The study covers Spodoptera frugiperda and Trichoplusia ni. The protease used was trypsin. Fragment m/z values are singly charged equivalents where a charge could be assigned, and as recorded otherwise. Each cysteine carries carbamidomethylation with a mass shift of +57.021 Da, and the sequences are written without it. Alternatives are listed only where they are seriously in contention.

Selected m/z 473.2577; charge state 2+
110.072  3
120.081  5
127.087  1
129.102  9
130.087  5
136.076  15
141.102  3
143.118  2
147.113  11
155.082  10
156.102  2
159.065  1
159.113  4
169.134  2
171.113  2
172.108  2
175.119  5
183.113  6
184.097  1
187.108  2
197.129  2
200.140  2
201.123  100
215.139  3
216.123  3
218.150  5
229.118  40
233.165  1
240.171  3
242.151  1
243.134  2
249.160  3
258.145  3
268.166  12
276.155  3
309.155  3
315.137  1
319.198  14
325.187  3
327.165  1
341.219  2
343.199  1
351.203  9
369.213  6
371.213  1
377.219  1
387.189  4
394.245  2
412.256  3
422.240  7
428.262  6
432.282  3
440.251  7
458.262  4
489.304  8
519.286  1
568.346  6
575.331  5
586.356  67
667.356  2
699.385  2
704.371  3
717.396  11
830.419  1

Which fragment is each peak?
int PG-28 127.087, y1-18 129.102, y1-17 130.087, int GL-28 143.118, y1 147.113, int PG 155.082, int GL 171.113, int LT-18 197.129, y2-18 200.140, a2 201.123, int LT 215.139, y2 218.150, b2 229.118, int PGL 268.166, y3 319.198, int GLTA 343.199, int PGLT 369.213, y4 432.282, int PGLTA 440.251, y5 489.304, y6-18 568.346, y6 586.356, y7-18 699.385, y7 717.396

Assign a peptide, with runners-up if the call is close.
* DLMPGLTAK 99%

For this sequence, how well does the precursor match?
Since the calculated m/z is 473.2573, the error works out to +0.8 ppm.

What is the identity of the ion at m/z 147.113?
The identity of the m/z 147.113 peak is y1: the last residue (K), charge 1+.

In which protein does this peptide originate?
DNA topoisomerase I (LOC118273729, A0A2H1WTL6, Spodoptera frugiperda), residues 744 to 752; number of other genes with the same peptide: 1.